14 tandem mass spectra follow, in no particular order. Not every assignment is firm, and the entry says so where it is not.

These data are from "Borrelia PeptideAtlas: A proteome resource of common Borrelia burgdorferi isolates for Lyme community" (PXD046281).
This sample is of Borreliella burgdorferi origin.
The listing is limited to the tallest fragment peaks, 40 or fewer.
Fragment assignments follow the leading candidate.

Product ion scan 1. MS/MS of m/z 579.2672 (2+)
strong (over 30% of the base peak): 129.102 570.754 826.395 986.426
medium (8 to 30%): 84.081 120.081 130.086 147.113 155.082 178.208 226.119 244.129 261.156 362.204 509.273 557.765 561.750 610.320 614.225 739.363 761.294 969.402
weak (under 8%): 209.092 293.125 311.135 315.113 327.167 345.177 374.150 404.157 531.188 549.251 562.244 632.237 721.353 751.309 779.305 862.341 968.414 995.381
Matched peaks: no ion series assigned
Best hit: not identified

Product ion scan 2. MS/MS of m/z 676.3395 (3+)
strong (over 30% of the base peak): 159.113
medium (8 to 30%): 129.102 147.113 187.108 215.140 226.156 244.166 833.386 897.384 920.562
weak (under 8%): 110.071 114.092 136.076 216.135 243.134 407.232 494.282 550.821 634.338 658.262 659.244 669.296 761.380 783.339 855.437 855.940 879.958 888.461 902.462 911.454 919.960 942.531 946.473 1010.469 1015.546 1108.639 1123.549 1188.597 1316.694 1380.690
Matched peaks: a(2) (159.113) | y(2) (244.166) | b(2) (187.108) | y(1)-H2O (129.102) | y(7) (897.384) | y(7)-CH4SO (833.386) | y(1) (147.113) | y(2)-H2O (226.156) | EI-CO internal (215.140) | y(3) (407.232) | y(15)++ (919.960) | y(8) (1010.469) | y(15)-NH3++ (911.454) | y(6) (783.339) | b(8) (902.462) | y(5) (669.296) | b(9) (1015.546) | y(14)++ iso1 (855.940) | SK internal (216.135) | EI internal (243.134) | y(11)-CH4SO (1316.694) | y(9) (1123.549) | y(8)-CH4SO (946.473) | immonium Y (136.076) | y(14)++ (855.437) | y(11) (1380.690) | y(10)-CH4SO (1188.597)
Best hit: SVENSKKEIINNDM(+15.99)YPK at M+2
Estimated confidence: 99%
Formula: C86H141N23O31S
Share of listed intensity explained: 85%

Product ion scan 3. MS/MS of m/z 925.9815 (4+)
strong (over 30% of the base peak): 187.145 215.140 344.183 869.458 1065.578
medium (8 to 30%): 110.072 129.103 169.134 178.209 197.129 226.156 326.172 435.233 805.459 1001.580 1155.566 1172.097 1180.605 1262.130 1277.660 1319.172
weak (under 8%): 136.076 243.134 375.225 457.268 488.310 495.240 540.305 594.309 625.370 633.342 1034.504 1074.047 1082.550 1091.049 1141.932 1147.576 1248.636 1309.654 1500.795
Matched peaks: no ion series assigned
Best hit: unidentified

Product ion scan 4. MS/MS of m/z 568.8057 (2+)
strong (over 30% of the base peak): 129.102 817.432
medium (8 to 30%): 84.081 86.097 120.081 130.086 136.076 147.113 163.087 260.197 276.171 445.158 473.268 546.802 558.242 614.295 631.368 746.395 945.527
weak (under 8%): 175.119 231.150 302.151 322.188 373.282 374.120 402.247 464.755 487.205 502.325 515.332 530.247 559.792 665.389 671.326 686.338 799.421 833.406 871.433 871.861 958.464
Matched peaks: y(1)-H2O (129.102) | y(7) (817.432) | y(8)++ (473.268) | immonium L/I (86.097) | immonium F (120.081) | y(1) (147.113) | y(6) (746.395) | immonium K-NH3 (84.081) | y(2) (260.197) | ADEE internal (445.158) | y(8) (945.527) | y(5) (631.368) | y(1)-NH3 (130.086) | y(8)-NH3++ (464.755) | y(4) (502.325) | y(3) (373.282) | DEEL internal (487.205) | DEE internal (374.120) | y(7)-H2O (799.421)
Best hit: (+42.01)-FKADEELLK at M+2
Estimated confidence: 90%
Formula: C52H83N11O17
Share of listed intensity explained: 72%

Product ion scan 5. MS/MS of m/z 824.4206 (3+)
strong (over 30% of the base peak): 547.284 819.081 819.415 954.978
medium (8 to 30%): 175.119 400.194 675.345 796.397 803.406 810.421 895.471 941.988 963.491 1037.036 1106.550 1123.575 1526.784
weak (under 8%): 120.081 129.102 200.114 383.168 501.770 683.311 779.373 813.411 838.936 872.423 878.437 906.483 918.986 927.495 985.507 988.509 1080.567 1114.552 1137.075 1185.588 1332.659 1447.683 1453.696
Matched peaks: no ion series assigned
Best hit: no peptide assigned

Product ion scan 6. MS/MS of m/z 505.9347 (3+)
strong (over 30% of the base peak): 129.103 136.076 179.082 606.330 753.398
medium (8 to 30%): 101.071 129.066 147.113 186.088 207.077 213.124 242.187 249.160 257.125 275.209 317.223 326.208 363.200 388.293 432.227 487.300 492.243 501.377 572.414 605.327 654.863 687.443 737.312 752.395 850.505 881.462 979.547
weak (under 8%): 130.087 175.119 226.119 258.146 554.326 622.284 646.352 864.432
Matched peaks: immonium Y (136.076) | y(1)-H2O (129.103) | y(2) (275.209) | y(11)++ (654.863) | y(8) (979.547) | y(1) (147.113) | y(7) (850.505) | y(3) (388.293) | y(5) (572.414) | y(4) (501.377) | y(6) (687.443) | y(1)-NH3 (130.087) | y(9)++ (554.326) | y(11)-NH3++ (646.352)
Best hit: (+42.01)-YSNKEYDALIKK at M+2
Estimated confidence: 90%
Formula: C69H108N16O22
Share of listed intensity explained: 44%

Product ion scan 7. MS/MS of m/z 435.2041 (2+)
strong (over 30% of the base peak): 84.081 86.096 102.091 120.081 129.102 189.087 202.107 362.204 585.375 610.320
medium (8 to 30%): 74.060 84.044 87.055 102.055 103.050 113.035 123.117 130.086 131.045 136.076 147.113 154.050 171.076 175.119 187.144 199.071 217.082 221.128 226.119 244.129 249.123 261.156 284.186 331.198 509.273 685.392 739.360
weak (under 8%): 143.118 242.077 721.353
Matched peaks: y(1)-H2O (129.102) | immonium K-NH3 (84.081) | y(5) (610.320) | y(3) (362.204) | immonium F (120.081) | y(4) (509.273) | a(1) (102.055) | y(2) (261.156) | y(1) (147.113) | immonium E-H2O (84.044) | immonium T (74.060) | y(6) (739.360) | y(1)-NH3 (130.086) | y(2)-NH3 (244.129) | immonium N (87.055) | y(6)-H2O (721.353)
Best hit: (+42.01)-SETFTNK at M+1
Estimated confidence: 90%
Formula: C37H57N9O15
Share of listed intensity explained: 50%

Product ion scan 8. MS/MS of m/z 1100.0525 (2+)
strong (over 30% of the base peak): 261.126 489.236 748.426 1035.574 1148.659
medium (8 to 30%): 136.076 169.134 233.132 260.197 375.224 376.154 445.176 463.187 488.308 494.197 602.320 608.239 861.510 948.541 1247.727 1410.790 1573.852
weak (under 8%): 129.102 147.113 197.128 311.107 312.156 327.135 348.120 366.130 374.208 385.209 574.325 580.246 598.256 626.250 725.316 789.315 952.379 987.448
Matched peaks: y(6) (748.426) | PYID internal (489.236) | y(10) (1148.659) | b(2) (261.126) | y(9) (1035.574) | a(2) (233.132) | b(3) (376.154) | y(12) (1410.790) | y(11) (1247.727) | y(3) (375.224) | PYIDL internal (602.320) | y(13) (1573.852) | y(8) (948.541) | y(2) (260.197) | y(7) (861.510) | b(4) (463.187) | y(4) (488.308) | b(4)-H2O (445.176) | immonium Y (136.076) | b(5)-H2O (608.239) | b(3)-CH4SO (312.156) | b(6) (789.315) | b(6)-CH4SO (725.316) | y(1) (147.113) | y(1)-H2O (129.102) | LPY internal (374.208) | b(5) (626.250) | SSLP internal (385.209) | a(5) (598.256) | b(8)-CH4SO (987.448) | b(7) (952.379) | b(2)-CH4SO (197.128) | YY internal (327.135) | DSY-H2O internal (348.120) | DSY internal (366.130)
Best hit: M(+15.99)LDSYYYVLSSLPYIDLK
Estimated confidence: 99%
Formula: C104H155N19O31S
Share of listed intensity explained: 94%

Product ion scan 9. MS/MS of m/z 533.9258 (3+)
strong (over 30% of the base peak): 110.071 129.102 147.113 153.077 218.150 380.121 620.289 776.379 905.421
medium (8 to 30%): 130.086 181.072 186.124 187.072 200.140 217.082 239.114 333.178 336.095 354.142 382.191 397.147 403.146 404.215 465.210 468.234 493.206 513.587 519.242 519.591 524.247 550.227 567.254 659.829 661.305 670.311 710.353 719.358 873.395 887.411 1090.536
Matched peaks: y(1)-H2O (129.102) | y(2) (218.150) | y(6) (620.289) | y(8) (776.379) | immonium H (110.071) | y(9) (905.421) | y(1) (147.113) | y(4) (404.215) | y(5) (519.242) | y(14)++ (710.353) | y(1)-NH3 (130.086) | GK internal (186.124) | TD internal (217.082) | TDAD internal (403.146) | y(3) (333.178) | y(7) (719.358) | y(9)-H2O (887.411) | y(2)-H2O (200.140) | EG internal (187.072) | y(13)++ (659.829) | y(11) (1090.536)
Best hit: (+42.01)-HTDLGKEGVTDADAK at M+1
Estimated confidence: 98%
Formula: C66H107N19O27
Share of listed intensity explained: 68%

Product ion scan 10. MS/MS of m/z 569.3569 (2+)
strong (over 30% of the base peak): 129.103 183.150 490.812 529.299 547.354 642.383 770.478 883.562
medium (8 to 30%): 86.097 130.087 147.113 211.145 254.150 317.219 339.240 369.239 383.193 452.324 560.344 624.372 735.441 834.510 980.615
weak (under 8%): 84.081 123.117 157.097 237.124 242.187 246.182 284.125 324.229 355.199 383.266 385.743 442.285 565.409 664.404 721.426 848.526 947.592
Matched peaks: y(9)++ (490.812) | y(7) (770.478) | y(5) (529.299) | PI-CO internal (183.150) | y(1)-H2O (129.103) | y(6) (642.383) | y(8) (883.562) | PI internal (211.145) | y(1) (147.113) | y(3) (317.219) | PIKI internal (452.324) | y(1)-NH3 (130.087) | y(9) (980.615) | immonium L/I (86.097) | PIK internal (339.240) | PDAV internal (383.193) | y(6)-H2O (624.372) | y(2) (246.182) | PDA internal (284.125) | immonium K-NH3 (84.081) | y(7)++ (385.743) | IK internal (242.187) | PIKIPD internal (664.404) | y(8)++ (442.285)
Best hit: (+42.01)-LPIKIPDAVK at M+2
Estimated confidence: 90%
Formula: C54H94N12O14
Share of listed intensity explained: 79%

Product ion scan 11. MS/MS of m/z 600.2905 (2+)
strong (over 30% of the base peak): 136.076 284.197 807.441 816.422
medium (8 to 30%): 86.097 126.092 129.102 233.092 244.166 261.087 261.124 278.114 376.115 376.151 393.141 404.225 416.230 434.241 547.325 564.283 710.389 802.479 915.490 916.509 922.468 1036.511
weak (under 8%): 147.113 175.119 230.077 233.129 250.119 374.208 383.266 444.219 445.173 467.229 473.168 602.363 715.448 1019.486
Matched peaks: immonium Y (136.076) | y(6) (807.441) | y(7) (922.468) | b(2) (278.114) | y(8) (1036.511) | b(2)-NH3 (261.087) | b(3) (393.141) | y(1)-H2O (129.102) | b(3)-NH3 (376.115) | y(6)++ (404.225) | y(1) (147.113) | a(2) (250.119) | y(8)-NH3 (1019.486) | ND internal (230.077)
Best hit: YNDRFN(+0.98)NKK
Estimated confidence: 55%
Alternative assignments: YNDRFNN(+0.98)KK, probability 30%
Positional isomers that this scan does not fully resolve.

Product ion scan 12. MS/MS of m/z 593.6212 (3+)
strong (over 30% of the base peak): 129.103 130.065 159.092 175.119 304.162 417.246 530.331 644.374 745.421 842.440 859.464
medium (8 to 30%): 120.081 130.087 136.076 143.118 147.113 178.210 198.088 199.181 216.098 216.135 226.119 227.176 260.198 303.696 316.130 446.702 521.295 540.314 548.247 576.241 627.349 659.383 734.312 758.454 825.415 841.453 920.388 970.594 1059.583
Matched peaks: y(6) (745.421) | y(7) (859.464) | y(3) (417.246) | y(5) (644.374) | immonium W (159.092) | y(4) (530.331) | y(7)-NH3 (842.440) | y(1) (175.119) | y(2) (304.162) | y(7)-H2O (841.453) | NT internal (216.098) | IL-CO internal (199.181) | b(7) (920.388) | y(5)-NH3 (627.349) | IL internal (227.176) | NT-H2O internal (198.088)
Best hit: NDKW(+15.99)TGW(+15.99)NTNILER
Estimated confidence: 99%
Formula: C77H115N23O26
Share of listed intensity explained: 60%

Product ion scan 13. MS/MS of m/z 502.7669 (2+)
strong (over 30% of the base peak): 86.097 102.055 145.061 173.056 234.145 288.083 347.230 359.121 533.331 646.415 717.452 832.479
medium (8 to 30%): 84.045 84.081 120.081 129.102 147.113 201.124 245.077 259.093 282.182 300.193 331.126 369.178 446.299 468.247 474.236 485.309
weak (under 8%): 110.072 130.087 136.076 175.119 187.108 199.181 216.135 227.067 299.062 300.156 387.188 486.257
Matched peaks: y(5) (533.331) | y(8) (832.479) | immonium E (102.055) | y(6) (646.415) | immonium L/I (86.097) | y(2) (234.145) | y(3) (347.230) | y(7) (717.452) | y(1)-H2O (129.102) | y(4) (446.299) | y(1) (147.113) | immonium E-H2O (84.045) | immonium K-NH3 (84.081) | LSV internal (300.193) | LS internal (201.124) | LSV-H2O internal (282.182) | a(2) (259.093) | y(1)-NH3 (130.087) | SV internal (187.108) | y(2)-H2O (216.135) | DALS internal (387.188) | DAL internal (300.156)
Best hit: (+42.01)-EDALSVLSK at M+1
Estimated confidence: 90%
Formula: C43H74N10O17
Share of listed intensity explained: 62%

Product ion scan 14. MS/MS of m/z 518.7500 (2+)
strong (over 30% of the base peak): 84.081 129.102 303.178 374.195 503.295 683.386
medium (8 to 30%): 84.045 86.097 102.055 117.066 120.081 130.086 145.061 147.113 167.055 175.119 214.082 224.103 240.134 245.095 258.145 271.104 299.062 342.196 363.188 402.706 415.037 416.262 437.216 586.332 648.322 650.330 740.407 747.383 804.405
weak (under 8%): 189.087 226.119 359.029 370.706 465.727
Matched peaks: y(7)++ (374.195) | y(5) (503.295) | y(3) (303.178) | y(7)-CH4SO (683.386) | y(7)-CH4SO++ (342.196) | b(2) (145.061) | y(7) (747.383) | y(8) (804.405) | y(4) (416.262) | y(8)-CH4SO (740.407) | y(6) (650.330) | y(8)++ (402.706) | y(1) (175.119) | y(6)-CH4SO (586.332) | b(4)-H2O (271.104) | y(9)-H2O++ (437.216) | SIG-H2O internal (240.134) | b(3)-H2O (214.082) | a(2) (117.066) | PM(+15.99) internal (245.095) | SIG internal (258.145) | immonium L/I (86.097) | y(10)-H2O++ (465.727) | y(8)-CH4SO++ (370.706)
Best hit: SGSGPM(+15.99)SIGAR at M+1
Estimated confidence: 99%
Formula: C40H70N14O16S
Share of listed intensity explained: 61%